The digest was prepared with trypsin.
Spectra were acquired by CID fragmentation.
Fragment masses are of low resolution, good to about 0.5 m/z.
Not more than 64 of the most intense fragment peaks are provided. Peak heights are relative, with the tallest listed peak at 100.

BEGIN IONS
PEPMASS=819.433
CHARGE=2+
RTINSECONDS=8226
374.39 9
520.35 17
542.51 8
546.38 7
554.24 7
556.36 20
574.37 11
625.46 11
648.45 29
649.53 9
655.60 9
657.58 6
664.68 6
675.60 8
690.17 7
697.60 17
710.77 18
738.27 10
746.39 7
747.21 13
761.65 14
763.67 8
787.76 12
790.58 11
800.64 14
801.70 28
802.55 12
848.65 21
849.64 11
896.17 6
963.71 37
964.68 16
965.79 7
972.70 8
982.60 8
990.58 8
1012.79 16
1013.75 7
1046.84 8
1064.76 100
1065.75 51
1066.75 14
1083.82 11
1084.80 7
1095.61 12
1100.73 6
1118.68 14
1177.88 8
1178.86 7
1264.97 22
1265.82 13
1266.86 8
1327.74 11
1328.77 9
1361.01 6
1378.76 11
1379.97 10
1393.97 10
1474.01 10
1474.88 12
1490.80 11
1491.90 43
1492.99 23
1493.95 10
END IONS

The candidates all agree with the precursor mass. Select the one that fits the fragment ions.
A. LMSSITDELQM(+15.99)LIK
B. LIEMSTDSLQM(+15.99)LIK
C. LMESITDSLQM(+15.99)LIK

C, sequence LMESITDSLQM(+15.99)LIK. Ion matches (b and y): 11 for A, 14 for B and 18 for C.

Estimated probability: 99%
Fragment ions: {"374.39": "b3", "520.35": "y4", "546.38": "a5", "556.36": "b5-H2O", "574.37": "b5", "648.45": "y5", "649.53": "y5 M+1", "657.58": "b6-H2O", "675.60": "b6", "697.60": "y12^2+", "761.65": "y6", "790.58": "b7", "848.65": "y7", "849.64": "y7 M+1", "963.71": "y8", "964.68": "y8 M+1", "972.70": "b9-H2O", "990.58": "b9", "1064.76": "y9", "1065.75": "y9 M+1", "1100.73": "b10-H2O", "1118.68": "b10", "1177.88": "y10", "1178.86": "y10 M+1", "1264.97": "y11", "1378.76": "b12", "1393.97": "y12", "1474.88": "b13-NH3", "1491.90": "b13", "1492.99": "b13 M+1"}